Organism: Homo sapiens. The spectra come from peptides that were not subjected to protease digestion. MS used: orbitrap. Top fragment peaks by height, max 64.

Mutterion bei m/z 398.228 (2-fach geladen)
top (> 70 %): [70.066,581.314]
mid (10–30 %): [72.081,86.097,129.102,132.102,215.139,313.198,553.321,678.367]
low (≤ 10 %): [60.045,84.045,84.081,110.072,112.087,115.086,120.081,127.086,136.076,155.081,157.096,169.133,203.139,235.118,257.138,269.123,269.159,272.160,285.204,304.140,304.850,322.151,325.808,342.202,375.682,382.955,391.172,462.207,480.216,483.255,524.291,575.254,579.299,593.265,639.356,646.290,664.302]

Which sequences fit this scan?
  GVRPGGGPV - very high

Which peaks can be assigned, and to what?
70.07: imm(P); 72.08: imm(V); 112.09: imm(R-NH3); 127.09: int. PG-CO; 129.10: a2; 155.08: int. PG; 157.10: b2; 215.14: y2; 269.12: int. PGGG; 272.16: y3; 285.20: a3; 313.20: b3; 483.26: y6; 524.29: b6; 553.32: a7; 581.31: b7; 639.36: y7; 678.37: b8